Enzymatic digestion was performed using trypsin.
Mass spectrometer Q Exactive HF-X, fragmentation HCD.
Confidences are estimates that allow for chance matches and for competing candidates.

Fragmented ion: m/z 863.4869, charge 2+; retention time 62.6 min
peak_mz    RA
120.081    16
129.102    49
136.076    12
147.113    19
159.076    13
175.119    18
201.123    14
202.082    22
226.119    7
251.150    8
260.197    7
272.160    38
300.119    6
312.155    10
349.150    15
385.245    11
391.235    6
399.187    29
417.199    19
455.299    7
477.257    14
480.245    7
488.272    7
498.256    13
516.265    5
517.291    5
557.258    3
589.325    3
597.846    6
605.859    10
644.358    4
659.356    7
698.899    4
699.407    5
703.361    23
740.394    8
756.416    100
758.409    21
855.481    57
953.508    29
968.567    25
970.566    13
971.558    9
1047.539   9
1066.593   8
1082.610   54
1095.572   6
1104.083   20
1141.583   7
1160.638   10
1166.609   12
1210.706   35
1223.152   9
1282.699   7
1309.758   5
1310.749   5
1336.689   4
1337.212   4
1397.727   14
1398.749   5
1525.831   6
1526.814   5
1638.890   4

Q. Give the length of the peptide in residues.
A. Residue count: 15.

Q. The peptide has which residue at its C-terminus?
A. Arginine, R.

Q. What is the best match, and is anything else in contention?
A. VTESVKNIVPGWLQR [0.99]

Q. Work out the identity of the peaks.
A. {"y1": 175.119, "y5": 659.356, "y6": 756.416, "y7": 855.481, "y8": 968.567, "y9": 1082.610, "y10": 1210.706, "y10++": 605.859, "y11": 1309.758, "y12++": 698.899, "y13": 1525.831, "b2": 201.123, "b4": 417.199, "b5": 516.265, "b6": 644.358, "b7": 758.409, "b9": 970.566, "b3-H2O": 312.155, "b4-H2O": 399.187, "b5-H2O": 498.256, "b7-H2O": 740.394, "a5": 488.272, "int VKNI": 455.299, "y12++ iso1": 699.407}
Looks chimeric with: SALIIEQRELEDKIHLGEEQLK, 3+, precursor 864.47. Ions: y1 147.113, b2 159.076, y2 260.197, b3 272.160, b4 385.245, y6 703.361, y8 953.508, y9 1066.593, b11 1282.699, b12 1397.727